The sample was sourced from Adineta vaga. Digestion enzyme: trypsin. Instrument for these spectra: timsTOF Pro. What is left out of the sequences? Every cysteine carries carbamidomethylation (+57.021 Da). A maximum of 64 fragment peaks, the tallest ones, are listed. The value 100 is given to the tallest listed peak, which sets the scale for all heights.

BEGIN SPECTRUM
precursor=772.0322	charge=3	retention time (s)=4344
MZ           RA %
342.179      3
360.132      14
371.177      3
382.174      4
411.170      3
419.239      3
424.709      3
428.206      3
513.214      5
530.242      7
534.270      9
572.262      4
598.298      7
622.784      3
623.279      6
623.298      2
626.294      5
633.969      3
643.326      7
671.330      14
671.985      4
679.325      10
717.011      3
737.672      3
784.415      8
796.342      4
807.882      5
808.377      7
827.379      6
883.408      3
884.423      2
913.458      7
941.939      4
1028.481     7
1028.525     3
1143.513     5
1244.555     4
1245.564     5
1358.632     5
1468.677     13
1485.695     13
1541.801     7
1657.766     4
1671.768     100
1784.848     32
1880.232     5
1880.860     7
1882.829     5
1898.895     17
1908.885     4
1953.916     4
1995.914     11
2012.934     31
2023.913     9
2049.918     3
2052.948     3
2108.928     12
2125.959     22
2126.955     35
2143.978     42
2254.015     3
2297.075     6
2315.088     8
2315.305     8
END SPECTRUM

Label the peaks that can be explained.
1671.768: y(14) | 2143.978: y(18) | 2126.955: y(18)-NH3 | 1784.848: y(15) | 2012.934: y(17) | 2125.959: y(18)-H2O | 1898.895: y(16) | 671.330: y(5) | 360.132: internal-MNN | 1468.677: y(12)-NH3 | 1485.695: y(12) | 1995.914: y(17)-NH3 | 679.325: y(11)²⁺ | 534.270: y(4) | 784.415: y(6) | 913.458: y(7) | 643.326: b(6) | 530.242: b(5) | 1028.481: y(8) | 808.377: y(13)²⁺ isotope | 827.379: y(14)-H2O²⁺ | 1143.513: y(9) | 1245.564: y(10) isotope | 513.214: b(5)-NH3 | 626.294: b(6)-NH3 | 807.882: y(13)²⁺ | 1244.555: y(10) | 572.262: y(9)²⁺ | 622.784: y(10)²⁺ | 419.239: y(3) | 342.179: internal-NNL | 884.423: y(15)-NH3²⁺

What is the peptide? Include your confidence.
AVMNNLGEQLTDDELHDMIR
P(correct): 99%

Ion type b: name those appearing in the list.
b5 and b6.

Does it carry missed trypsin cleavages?
Count: 0.

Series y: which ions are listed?
y3, y4, y5, y6, y7, y8, y9, y10, y11, y12, y13, y14, y15, y16, y17 and y18.